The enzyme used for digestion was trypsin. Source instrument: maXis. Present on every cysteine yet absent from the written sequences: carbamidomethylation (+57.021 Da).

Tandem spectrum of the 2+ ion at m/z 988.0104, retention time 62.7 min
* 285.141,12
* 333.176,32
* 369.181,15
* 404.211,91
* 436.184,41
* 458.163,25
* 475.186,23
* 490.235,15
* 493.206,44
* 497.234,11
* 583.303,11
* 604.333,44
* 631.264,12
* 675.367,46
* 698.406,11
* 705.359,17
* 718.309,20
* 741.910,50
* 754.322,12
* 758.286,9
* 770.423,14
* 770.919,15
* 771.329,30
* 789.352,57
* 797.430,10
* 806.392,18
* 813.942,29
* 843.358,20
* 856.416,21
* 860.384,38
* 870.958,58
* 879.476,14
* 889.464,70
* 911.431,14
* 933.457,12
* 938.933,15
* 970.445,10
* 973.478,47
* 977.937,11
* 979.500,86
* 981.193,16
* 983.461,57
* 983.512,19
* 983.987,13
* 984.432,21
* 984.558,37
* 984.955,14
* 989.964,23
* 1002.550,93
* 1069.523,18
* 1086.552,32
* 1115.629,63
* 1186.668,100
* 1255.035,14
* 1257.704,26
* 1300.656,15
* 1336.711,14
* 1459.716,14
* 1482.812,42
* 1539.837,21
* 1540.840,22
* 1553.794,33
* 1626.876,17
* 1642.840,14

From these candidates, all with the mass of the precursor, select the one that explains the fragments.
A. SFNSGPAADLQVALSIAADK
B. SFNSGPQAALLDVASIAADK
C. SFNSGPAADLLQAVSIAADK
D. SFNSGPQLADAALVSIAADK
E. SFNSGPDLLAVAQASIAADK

Choice B (SFNSGPQAALLDVASIAADK). b and y ions matched to peaks: 13 for A, 25 for B, 13 for C, 15 for D and 15 for E.

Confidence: high, 99%
Matched peaks: 333.176 = y3, 404.211 = y4, 604.333 = y6, 675.367 = y7, 889.464 = y9, 1002.550 = y10, 1115.629 = y11, 1186.668 = y12, 1257.704 = y13, 1482.812 = y15, 741.910 = y15 2+, 1539.837 = y16, 770.423 = y16 2+, 1626.876 = y17, 813.942 = y17 2+, 870.958 = y18 2+, 436.184 = b4, 493.206 = b5, 718.309 = b7, 789.352 = b8, 860.384 = b9, 973.478 = b10, 1086.552 = b11, 1300.656 = b13, 1642.840 = b17, 475.186 = b5-H2O, 771.329 = b8-H2O, 843.358 = b9-NH3, 1069.523 = b11-NH3, 1553.794 = b16-H2O, 979.500 = precursor-NH3 2+, 770.919 = y16 2+ isotope, 1540.840 = y16 isotope